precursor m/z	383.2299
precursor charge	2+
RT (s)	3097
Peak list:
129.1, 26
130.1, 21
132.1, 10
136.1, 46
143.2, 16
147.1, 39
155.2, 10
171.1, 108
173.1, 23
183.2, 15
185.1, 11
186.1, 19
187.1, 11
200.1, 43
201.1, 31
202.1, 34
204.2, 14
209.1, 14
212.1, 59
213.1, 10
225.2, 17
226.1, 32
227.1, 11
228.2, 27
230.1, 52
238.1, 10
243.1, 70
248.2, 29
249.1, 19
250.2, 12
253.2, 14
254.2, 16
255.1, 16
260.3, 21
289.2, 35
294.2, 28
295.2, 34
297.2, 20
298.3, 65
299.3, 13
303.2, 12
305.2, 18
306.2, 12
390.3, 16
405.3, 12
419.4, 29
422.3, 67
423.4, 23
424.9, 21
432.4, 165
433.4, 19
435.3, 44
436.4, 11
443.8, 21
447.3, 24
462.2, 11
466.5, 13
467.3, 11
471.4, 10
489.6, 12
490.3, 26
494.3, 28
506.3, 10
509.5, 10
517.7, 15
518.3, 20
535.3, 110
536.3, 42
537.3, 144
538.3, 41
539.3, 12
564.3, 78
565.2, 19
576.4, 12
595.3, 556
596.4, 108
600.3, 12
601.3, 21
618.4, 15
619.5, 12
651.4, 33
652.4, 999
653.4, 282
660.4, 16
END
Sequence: IGYLATK
Certainty: very strong, 98%
Molecular formula: C36H60N8O10
Explained intensity: 58%
Backbone bonds with an ion: 6 of 6
Taxon: Bdellovibrio bacteriovorus
Measured neutral mass: 764.445 Da
Order not fixed by the main ion series: none
Peak assignments:
mz,ion
129.1,y1-18
136.1,imm. Y
147.1,y1
171.1,b2
230.1,y2-18
248.2,y2
432.4,y4
433.4,y4 iso1
447.3,b4
490.3,a5
595.3,y5
596.4,y5 iso1
601.3,b6-18
652.4,y6
653.4,y6 iso1

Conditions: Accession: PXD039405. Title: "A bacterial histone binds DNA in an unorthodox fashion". Experimental condition: organism: Bdellovibrio bacteriovorus; material: cells; extract: sucrose gradient top fraction (soluble cytosolic proteins); method: LTQ Orbitrap Velos, CID, 120 min stepped gradient. Proteolysis: trypsin. MS/MS fragmentation: CID. Low-resolution MS/MS; allow 0.5 m/z on fragment masses.